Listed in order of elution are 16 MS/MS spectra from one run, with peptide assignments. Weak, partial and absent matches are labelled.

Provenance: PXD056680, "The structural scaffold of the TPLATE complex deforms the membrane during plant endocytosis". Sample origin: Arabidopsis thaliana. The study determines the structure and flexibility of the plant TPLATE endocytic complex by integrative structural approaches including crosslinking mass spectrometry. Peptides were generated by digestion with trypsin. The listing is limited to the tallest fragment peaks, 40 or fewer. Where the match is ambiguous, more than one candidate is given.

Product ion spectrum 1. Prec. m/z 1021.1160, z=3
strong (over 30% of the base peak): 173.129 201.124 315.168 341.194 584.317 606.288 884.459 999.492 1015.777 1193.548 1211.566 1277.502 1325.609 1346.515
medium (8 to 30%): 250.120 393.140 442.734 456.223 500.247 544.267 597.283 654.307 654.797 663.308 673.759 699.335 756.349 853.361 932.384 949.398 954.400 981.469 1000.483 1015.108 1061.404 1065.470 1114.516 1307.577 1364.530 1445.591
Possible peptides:
#1 TVNYDSHDETDSVSSVNPDN(+0.98)GKDKDHGK, high, 99%
Intensity explained: 87%
Bond coverage: 16 of 27
Measured neutral mass: 3060.326 Da
Marked peaks:
| m/z | ion |
|---|---|
| 173.129 | a2 |
| 201.124 | b2 |
| 315.168 | b3 |
| 341.194 | y3 |
| 393.140 | internal NYD |
| 442.734 | y8++ |
| 456.223 | y4 |
| 500.247 | y9++ |
| 584.317 | y5 |
| 597.283 | y11-H2O++ |
| 606.288 | y11++ |
| 654.307 | y12-H2O++ |
| 654.797 | y12-NH3++ |
| 663.308 | y12++ |
| 673.759 | b12-H2O++ |
| 699.335 | y6 |
| 756.349 | y14++ |
| 884.459 | y8 |
| 932.384 | b8 |
| 981.469 | y9-H2O |
| 999.492 | y9 |
| 1015.108 | parent-H2O+++ |
| 1061.404 | b9 |
| 1065.470 | y20++ |
| 1114.516 | y10 |
| 1193.548 | y11-H2O |
| 1211.566 | y11 |
| 1277.502 | b11 |
| 1325.609 | y12 |
| 1346.515 | b12-H2O |
| 1364.530 | b12 |
| 1445.591 | b13-H2O |

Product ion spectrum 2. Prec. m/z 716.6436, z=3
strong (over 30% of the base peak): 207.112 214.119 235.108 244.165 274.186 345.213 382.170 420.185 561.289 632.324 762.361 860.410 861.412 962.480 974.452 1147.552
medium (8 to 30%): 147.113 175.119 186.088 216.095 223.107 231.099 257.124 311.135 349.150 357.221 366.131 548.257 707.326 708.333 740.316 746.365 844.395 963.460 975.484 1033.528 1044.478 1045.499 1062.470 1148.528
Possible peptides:
#1 SFNAQSYDSSSNNNASETPK, high, 99%
Intensity explained: 51%
Bond coverage: 11 of 19
Measured neutral mass: 2146.909 Da
Peptide ends: one end was not made by the enzyme
Marked peaks:
| m/z | ion |
|---|---|
| 147.113 | y1 |
| 186.088 | internal NA |
| 207.112 | a2 |
| 216.095 | internal QS |
| 231.099 | internal ET |
| 235.108 | b2 |
| 244.165 | y2 |
| 345.213 | y3 |
| 349.150 | b3 |
| 366.131 | internal SYD |
| 420.185 | b4 |
| 561.289 | y5 |
| 632.324 | y6 |
| 746.365 | y7 |
| 860.410 | y8 |
| 861.412 | y8 iso1 |
| 974.452 | y9 |

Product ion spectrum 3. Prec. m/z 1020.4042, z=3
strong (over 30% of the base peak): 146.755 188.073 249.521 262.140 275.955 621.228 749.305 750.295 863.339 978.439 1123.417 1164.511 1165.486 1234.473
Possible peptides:
#1 KEC(+57.02)FEAGGVGENGN(+0.98)GNADQMENGADDEDK isolated at M+1, low, 45%
#2 KEC(+57.02)FEAGGVGEN(+0.98)GNGNADQMENGADDEDK isolated at M+1, very low, 30%
#3 KEC(+57.02)FEAGGVGENGNGN(+0.98)ADQMENGADDEDK isolated at M+1, very low, 10%
Measured neutral mass: 3058.191 Da (M+1 peak)
Marked peaks (top candidate):
| m/z | ion |
|---|---|
| 262.140 | y2 |
| 621.228 | y5 |
| 749.305 | y7 |
| 863.339 | y8 |
| 978.439 | b9 |
| 1123.417 | y10 |
| 1164.511 | b11 |
| 1234.473 | y11-NH3 |

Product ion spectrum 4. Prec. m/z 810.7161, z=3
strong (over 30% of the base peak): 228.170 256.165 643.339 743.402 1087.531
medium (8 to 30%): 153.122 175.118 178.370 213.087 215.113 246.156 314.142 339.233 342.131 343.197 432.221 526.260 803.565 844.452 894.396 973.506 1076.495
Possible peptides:
#1 (+57.02)-VVSSNVPDENSSANETPTLGEAR, low, 40%
Measured neutral mass: 2429.126 Da
Marked peaks:
| m/z | ion |
|---|---|
| 175.118 | y1 |
| 213.087 | internal PD |
| 228.170 | a2 |
| 246.156 | y2 |
| 256.165 | b2 |
| 342.131 | internal PDE |
| 343.197 | b3 |
| 432.221 | y4 |
| 526.260 | b5-H2O |
| 643.339 | b6 |
| 743.402 | y7 |
| 844.452 | y8 |
| 894.396 | y17++ |
| 1087.531 | y10 |

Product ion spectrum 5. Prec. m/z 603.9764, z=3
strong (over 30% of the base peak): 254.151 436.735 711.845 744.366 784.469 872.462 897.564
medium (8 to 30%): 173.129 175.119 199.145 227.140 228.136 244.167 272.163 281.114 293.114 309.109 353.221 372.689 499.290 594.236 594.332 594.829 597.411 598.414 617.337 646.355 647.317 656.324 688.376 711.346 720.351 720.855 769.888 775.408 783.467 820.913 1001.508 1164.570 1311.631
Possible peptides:
#1 (+57.02)-LTVQFYEPSAAQDRK, medium, 70%
Measured neutral mass: 1808.907 Da
Marked peaks:
| m/z | ion |
|---|---|
| 228.136 | internal VQ |
| 244.167 | a2 |
| 254.151 | b2-H2O |
| 272.163 | b2 |
| 293.114 | internal YE |
| 353.221 | b3-H2O |
| 436.735 | y8++ |
| 499.290 | b4 |
| 617.337 | y5 |
| 646.355 | b5 |
| 647.317 | y11-H2O++ |
| 656.324 | y11++ |
| 688.376 | y6 |
| 711.346 | y12-H2O++ |
| 711.845 | y12-NH3++ |
| 720.351 | y12++ |
| 720.855 | y12++ iso1 |
| 769.888 | y13++ |
| 775.408 | y7 |
| 872.462 | y8 |
| 1001.508 | y9 |
| 1164.570 | y10 |
| 1311.631 | y11 |

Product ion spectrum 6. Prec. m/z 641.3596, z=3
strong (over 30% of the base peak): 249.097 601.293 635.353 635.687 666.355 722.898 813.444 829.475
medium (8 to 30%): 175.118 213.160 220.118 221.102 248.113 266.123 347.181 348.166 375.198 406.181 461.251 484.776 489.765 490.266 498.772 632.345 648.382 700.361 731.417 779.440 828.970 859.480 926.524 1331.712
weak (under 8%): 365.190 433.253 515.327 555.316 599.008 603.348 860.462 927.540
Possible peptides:
#1 QHVIIPNH(+57.02)ILVPEAER, low, 60%
Measured neutral mass: 1921.057 Da
Marked peaks:
| m/z | ion |
|---|---|
| 175.118 | y1 |
| 213.160 | internal VI |
| 248.113 | b2-H2O |
| 249.097 | b2-NH3 |
| 266.123 | b2 |
| 347.181 | b3-H2O |
| 348.166 | b3-NH3 |
| 365.190 | b3 |
| 375.198 | y3 |
| 406.181 | internal PNH(+57.02) |
| 461.251 | b4-NH3 |
| 489.765 | b8-H2O++ |
| 490.266 | b8-H2O++ iso1 |
| 498.772 | b8++ |
| 555.316 | b9++ |
| 601.293 | y5 |
| 603.348 | b10-NH3++ |
| 635.353 | parent-H2O+++ |
| 635.687 | parent-NH3+++ |
| 666.355 | y11++ |
| 700.361 | y6 |
| 722.898 | y12++ |
| 731.417 | internal PNH(+57.02)ILV |
| 779.440 | y13++ |
| 813.444 | y7 |
| 828.970 | y14++ |
| 829.475 | y14++ iso1 |
| 926.524 | y8 |
| 1331.712 | y11 |

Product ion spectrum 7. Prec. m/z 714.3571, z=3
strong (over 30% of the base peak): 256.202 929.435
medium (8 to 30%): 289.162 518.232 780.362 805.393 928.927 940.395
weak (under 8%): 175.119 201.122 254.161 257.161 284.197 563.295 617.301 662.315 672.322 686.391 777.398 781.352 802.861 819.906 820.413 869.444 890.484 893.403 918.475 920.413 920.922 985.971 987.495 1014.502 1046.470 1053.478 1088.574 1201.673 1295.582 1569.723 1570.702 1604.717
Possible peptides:
#1 (+57.02)-ILPRPPDNQLC(+57.02)YVGGDNR, medium, 70%
Measured neutral mass: 2140.049 Da
Marked peaks:
| m/z | ion |
|---|---|
| 175.119 | y1 |
| 254.161 | internal PR |
| 256.202 | a2 |
| 284.197 | b2 |
| 289.162 | y2 |
| 518.232 | y5 |
| 563.295 | internal PRPPD |
| 617.301 | y6 |
| 780.362 | y7 |
| 802.861 | y14++ |
| 869.444 | b15++ |
| 920.922 | y16-NH3++ |
| 929.435 | y16++ |
| 940.395 | y8 |
| 985.971 | y17++ |
| 1053.478 | y9 |
| 1088.574 | b9 |
| 1201.673 | b10 |
| 1295.582 | y11 |
| 1604.717 | y14 |

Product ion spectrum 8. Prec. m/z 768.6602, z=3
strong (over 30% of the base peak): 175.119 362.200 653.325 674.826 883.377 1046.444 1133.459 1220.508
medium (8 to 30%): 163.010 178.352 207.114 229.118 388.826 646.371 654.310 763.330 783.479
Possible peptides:
#1 SGFGNSNVSSFSSYDDGFSSQK, fairly high, 90%
Intensity explained: 55%
Bond coverage: 7 of 21
Measured neutral mass: 2302.959 Da
Peptide ends: one end was not made by the enzyme
Marked peaks:
| m/z | ion |
|---|---|
| 362.200 | y3 |
| 653.325 | y6 |
| 763.330 | b8 |
| 883.377 | y8 |
| 1046.444 | y9 |
| 1133.459 | y10 |
| 1220.508 | y11 |

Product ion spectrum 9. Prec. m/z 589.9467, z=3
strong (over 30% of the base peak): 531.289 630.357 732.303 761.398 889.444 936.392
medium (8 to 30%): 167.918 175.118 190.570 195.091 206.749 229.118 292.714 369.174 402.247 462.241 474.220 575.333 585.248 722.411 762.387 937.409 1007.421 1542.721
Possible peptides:
#1 (+57.02)-VTESEEFGAMVENLR, medium, 70%
Measured neutral mass: 1766.818 Da
Marked peaks:
| m/z | ion |
|---|---|
| 175.118 | y1 |
| 229.118 | internal VE |
| 369.174 | b3-H2O |
| 402.247 | y3 |
| 474.220 | b4 |
| 531.289 | y4 |
| 585.248 | b5-H2O |
| 630.357 | y5 |
| 732.303 | b6 |
| 761.398 | y6 |
| 889.444 | y8 |
| 936.392 | b8 |
| 1007.421 | b9 |

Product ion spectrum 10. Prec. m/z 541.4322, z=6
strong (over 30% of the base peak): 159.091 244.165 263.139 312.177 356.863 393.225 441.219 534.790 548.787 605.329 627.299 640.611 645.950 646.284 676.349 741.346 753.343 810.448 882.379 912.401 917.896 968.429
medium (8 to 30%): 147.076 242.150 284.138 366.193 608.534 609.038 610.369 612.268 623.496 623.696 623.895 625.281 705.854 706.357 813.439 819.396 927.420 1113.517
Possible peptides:
#1 IQVHPTHPWLVTAD(-18.01)DSDHVSVWNWEHR, very low, 25%
#2 IQVHPTHPWLVTADD(-18.01)SDHVSVWNWEHR, very low, 25%
#3 IQVHPTHPWLVTADDSD(-18.01)HVSVWNWEHR, very low, 25%
#4 IQVHPTHPWLVTADDS(-18.01)DHVSVWNWEHR, very low, 10%
Measured neutral mass: 3242.550 Da
Marked peaks (top candidate):
| m/z | ion |
|---|---|
| 159.091 | imm W |
| 242.150 | b2 |
| 284.138 | internal PW |
| 312.177 | y2 |
| 366.193 | b9+++ |
| 441.219 | y3 |
| 548.787 | b9++ |
| 605.329 | b10++ |
| 612.268 | y15+++ |
| 627.299 | y4 |
| 645.950 | y16+++ |
| 646.284 | y16+++ iso1 |
| 741.346 | y5 |
| 813.439 | b7 |
| 882.379 | y14++ |
| 917.896 | y15++ |
| 927.420 | y6 |
| 968.429 | y16++ |
| 1113.517 | y8 |

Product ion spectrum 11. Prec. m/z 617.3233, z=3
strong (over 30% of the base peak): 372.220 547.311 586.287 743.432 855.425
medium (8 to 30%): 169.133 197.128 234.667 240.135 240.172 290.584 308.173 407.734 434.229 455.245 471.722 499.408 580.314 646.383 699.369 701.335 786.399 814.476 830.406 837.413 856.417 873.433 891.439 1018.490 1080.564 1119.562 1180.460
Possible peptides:
#1 (+57.02)-IHFMLSSYAPVISAEK, low, 60%
#2 IH(+57.02)FMLSSYAPVISAEK, very low, 15%
Measured neutral mass: 1848.948 Da
Marked peaks (top candidate):
| m/z | ion |
|---|---|
| 169.133 | internal PV-CO |
| 197.128 | internal PV |
| 308.173 | b2 |
| 372.220 | y7++ |
| 407.734 | y8++ |
| 434.229 | y4 |
| 455.245 | b3 |
| 547.311 | y5 |
| 586.287 | b4 |
| 646.383 | y6 |
| 699.369 | b5 |
| 743.432 | y7 |
| 786.399 | b6 |
| 814.476 | y8 |
| 855.425 | b7-H2O |
| 873.433 | b7 |
| 1018.490 | b8-H2O |

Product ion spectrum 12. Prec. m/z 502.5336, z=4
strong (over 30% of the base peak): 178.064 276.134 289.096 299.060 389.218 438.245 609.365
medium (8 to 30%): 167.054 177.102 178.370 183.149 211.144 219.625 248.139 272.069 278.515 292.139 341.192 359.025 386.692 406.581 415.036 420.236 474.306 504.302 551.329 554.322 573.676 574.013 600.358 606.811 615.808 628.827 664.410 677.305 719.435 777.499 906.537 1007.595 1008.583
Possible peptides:
#1 C(+57.02)QPYKIPLTELLLPH(+57.02)K, medium, 75%
Measured neutral mass: 2006.105 Da
Marked peaks:
| m/z | ion |
|---|---|
| 183.149 | internal IP-CO |
| 211.144 | internal IP |
| 219.625 | y3++ |
| 272.069 | b2-NH3 |
| 289.096 | b2 |
| 292.139 | internal PH(+57.02) |
| 341.192 | y2 |
| 386.692 | b6-H2O++ |
| 389.218 | internal PYK |
| 406.581 | y10+++ |
| 420.236 | y3-H2O |
| 438.245 | y3 |
| 504.302 | y8++ |
| 551.329 | y4 |
| 573.676 | y14+++ |
| 574.013 | y14+++ iso1 |
| 600.358 | y10-H2O++ |
| 606.811 | b10-H2O++ |
| 609.365 | y10++ |
| 615.808 | b10++ |
| 664.410 | y5 |
| 677.305 | b5 |
| 777.499 | y6 |
| 906.537 | y7 |
| 1007.595 | y8 |

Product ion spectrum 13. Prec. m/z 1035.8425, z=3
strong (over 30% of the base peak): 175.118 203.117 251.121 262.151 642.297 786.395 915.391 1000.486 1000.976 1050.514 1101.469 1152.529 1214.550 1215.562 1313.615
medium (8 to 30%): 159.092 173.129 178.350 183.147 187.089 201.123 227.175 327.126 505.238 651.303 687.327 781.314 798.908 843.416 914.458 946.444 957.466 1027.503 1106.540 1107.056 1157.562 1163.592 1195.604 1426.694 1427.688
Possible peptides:
#1 FMASSGEALLVSGGSDGLLVLWSADHGADSR, fairly high, 90%
Intensity explained: 61%
Bond coverage: 12 of 30
Measured neutral mass: 3104.506 Da
Peptide ends: one end was not made by the enzyme
Marked peaks:
| m/z | ion |
|---|---|
| 159.092 | imm W |
| 175.118 | y1 |
| 227.175 | internal LL |
| 251.121 | a2 |
| 262.151 | y2 |
| 505.238 | y5 |
| 642.297 | y6 |
| 781.314 | b8 |
| 798.908 | y15++ |
| 915.391 | y9 |
| 1000.486 | y20++ |
| 1101.469 | y10 |
| 1106.540 | b11 |
| 1214.550 | y11 |
| 1215.562 | y11 iso1 |
| 1313.615 | y12 |
| 1426.694 | y13 |
| 1427.688 | y13 iso1 |

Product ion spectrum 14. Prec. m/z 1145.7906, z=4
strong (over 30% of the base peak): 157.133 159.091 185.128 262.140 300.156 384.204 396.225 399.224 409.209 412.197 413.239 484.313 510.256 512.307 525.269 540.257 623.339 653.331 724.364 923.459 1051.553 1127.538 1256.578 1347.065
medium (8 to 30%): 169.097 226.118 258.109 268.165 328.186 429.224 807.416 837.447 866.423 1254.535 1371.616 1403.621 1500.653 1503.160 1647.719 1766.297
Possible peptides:
#1 ALVDLPAGWQPGIQEGAALWDE(+57.02)EWDKFEDEGFGNEITFDK, very low, 10%
#2 ALVDLPAGWQPGIQEGAALWDEE(+57.02)WDKFEDEGFGNEITFDK, very low, 10%
#3 ALVDLPAGWQPGIQEGAALWDEEWD(+57.02)KFEDEGFGNEITFDK, very low, 5%
#4 ALVDLPAGWQPGIQEGAALWD(+57.02)EEWDKFEDEGFGNEITFDK, very low, 5%
Measured neutral mass: 4579.133 Da
Marked peaks (top candidate):
| m/z | ion |
|---|---|
| 157.133 | a2 |
| 159.091 | imm W |
| 169.097 | internal PA |
| 185.128 | b2 |
| 226.118 | internal QP |
| 258.109 | internal QE |
| 262.140 | y2 |
| 268.165 | internal PGI |
| 328.186 | internal LVD |
| 396.225 | internal QPGI |
| 399.224 | b4 |
| 409.209 | y3 |
| 412.197 | internal WQP |
| 484.313 | a5 |
| 510.256 | y4 |
| 512.307 | b5 |
| 525.269 | internal PGIQE |
| 540.257 | internal PAGWQ |
| 623.339 | y5 |
| 866.423 | y7 |
| 1051.553 | b10 |
| 1127.538 | y10 |
| 1256.578 | y11 |
| 1347.065 | y21++ |
| 1371.616 | y12 |
| 1403.621 | y22++ |
| 1500.653 | y13 |
| 1503.160 | y25++ |
| 1647.719 | y14 |

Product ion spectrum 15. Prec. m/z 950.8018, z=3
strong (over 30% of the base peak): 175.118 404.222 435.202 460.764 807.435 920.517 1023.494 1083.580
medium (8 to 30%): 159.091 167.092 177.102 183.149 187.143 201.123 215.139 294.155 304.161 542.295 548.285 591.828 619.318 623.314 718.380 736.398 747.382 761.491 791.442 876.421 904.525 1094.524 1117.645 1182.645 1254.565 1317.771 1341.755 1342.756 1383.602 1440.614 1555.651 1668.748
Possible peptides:
#1 H(+57.02)VIDTLALYVLDGEC(+57.02)AFEQAIMER, low, 60%
#2 (+57.02)-HVIDTLALYVLDGEC(+57.02)AFEQAIMER, very low, 10%
Measured neutral mass: 2849.384 Da
Marked peaks (top candidate):
| m/z | ion |
|---|---|
| 167.092 | a1 |
| 175.118 | y1 |
| 187.143 | internal TL-CO |
| 215.139 | internal TL |
| 294.155 | b2 |
| 304.161 | y2 |
| 404.222 | b7++ |
| 435.202 | y3 |
| 460.764 | b8++ |
| 542.295 | b9++ |
| 548.285 | y4 |
| 591.828 | b10++ |
| 619.318 | y5 |
| 623.314 | b5 |
| 718.380 | b6-H2O |
| 736.398 | b6 |
| 747.382 | y6 |
| 807.435 | b7 |
| 876.421 | y7 |
| 920.517 | b8 |
| 1023.494 | y8 |
| 1083.580 | b9 |
| 1094.524 | y9 |
| 1182.645 | b10 |
| 1254.565 | y10 |
| 1383.602 | y11 |
| 1440.614 | y12 |
| 1555.651 | y13 |
| 1668.748 | y14 |

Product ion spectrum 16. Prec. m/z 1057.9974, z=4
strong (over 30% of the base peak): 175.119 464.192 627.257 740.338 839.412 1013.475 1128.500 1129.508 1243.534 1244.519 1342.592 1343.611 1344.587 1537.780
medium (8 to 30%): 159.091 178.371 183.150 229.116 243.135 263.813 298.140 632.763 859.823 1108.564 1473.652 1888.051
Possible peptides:
#1 GLIEEFVEVLDHGVFADEVDDTAGSQLVDDSSVLYC(+57.02)ER isolated at M+1, fairly high, 90%
Intensity explained: 66%
Bond coverage: 10 of 37
Measured neutral mass: 4227.960 Da (M+1 peak)
Marked peaks:
| m/z | ion |
|---|---|
| 175.119 | y1 |
| 229.116 | internal VE |
| 243.135 | internal IE |
| 464.192 | y3 |
| 627.257 | y4 |
| 740.338 | y5 |
| 839.412 | y6 |
| 1013.475 | y8 |
| 1128.500 | y9 |
| 1129.508 | y9 iso1 |
| 1243.534 | y10 |
| 1342.592 | y11 |
| 1537.780 | b14 |